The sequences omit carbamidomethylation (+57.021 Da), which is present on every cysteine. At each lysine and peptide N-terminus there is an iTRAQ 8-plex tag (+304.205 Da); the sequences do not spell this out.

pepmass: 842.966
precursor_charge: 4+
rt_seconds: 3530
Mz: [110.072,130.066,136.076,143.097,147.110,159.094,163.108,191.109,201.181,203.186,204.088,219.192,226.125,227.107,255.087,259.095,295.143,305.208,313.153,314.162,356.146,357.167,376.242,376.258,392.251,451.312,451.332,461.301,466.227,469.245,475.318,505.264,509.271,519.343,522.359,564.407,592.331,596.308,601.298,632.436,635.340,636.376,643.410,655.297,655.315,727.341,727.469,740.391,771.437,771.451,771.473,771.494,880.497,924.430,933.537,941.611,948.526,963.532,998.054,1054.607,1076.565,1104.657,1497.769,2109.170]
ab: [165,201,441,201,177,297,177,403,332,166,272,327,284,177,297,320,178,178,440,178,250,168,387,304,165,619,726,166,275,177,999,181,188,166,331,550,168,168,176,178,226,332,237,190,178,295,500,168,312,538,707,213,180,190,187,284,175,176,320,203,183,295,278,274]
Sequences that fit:
1. AVPAQPQSWEVPEELADLYTIYLK	0.90
Explained intensity: 37%
Backbone bonds with an ion: 9 of 23
Measured neutral mass: 3367.835 Da
Stretches of unproven order: P3-A4, P6-L18, T20-I21
Peak labels:
ion	m/z
immonium Y	136.076
immonium W	159.094
int. PQS-H2O	295.143
int. PQS	313.153
int. PEE	356.146
b(1)	376.242
y(1)	451.312
b(2)	475.318
y(2)	564.407
b(4)	643.410
int. PEELAD	655.297
int. PQSWEV	727.341
y(3)	727.469
b(5)	771.473
y(5)	941.611
y(6)	1104.657

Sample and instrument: The biological source of the sample is Arachis hypogaea. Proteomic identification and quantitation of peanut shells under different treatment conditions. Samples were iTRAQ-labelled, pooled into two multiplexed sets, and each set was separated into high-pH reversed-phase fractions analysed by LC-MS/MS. Conditions of this sample: run type: fraction series; material: shell; extract: high-pH reversed-phase peptide fraction; itraq channels: mixed treatment conditions. Protein cleavage by trypsin. Analysis was carried out on TripleTOF 5600.